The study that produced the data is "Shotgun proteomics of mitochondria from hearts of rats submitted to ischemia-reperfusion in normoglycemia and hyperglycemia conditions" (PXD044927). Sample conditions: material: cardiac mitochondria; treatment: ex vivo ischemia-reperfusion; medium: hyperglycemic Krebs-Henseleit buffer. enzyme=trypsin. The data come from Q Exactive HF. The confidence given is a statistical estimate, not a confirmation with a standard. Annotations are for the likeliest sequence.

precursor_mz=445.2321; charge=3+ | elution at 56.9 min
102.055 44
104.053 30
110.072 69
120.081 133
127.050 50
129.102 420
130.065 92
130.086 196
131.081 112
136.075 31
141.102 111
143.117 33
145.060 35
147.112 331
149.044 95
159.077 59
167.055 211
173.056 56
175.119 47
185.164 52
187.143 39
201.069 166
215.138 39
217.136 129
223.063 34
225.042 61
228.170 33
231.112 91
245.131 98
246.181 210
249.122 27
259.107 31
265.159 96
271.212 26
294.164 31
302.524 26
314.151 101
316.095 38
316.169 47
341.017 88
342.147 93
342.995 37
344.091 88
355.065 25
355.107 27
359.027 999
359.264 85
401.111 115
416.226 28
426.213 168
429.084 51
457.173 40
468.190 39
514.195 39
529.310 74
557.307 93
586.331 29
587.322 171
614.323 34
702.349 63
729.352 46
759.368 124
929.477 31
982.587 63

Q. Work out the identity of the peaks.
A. a1 = 102.055, F immonium = 120.081, y1-H2O = 129.102, y1-NH3 = 130.086, y1 = 147.112, y2-H2O = 228.170, y2 = 246.181, a2 = 249.122, b2-H2O = 259.107, y4^2 = 294.164, y3 = 359.264, GDC(nem) internal = 401.111, DC(nem)L internal = 457.173, LGDC(nem) internal = 514.195, b5-H2O = 557.307, y4 = 587.322, b6-H2O = 614.323, y5 = 702.349, b7-H2O = 729.352, y6 = 759.368, y8 = 929.477

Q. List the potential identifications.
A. EFKGLGDC(nem)LVK [very strong, 99%]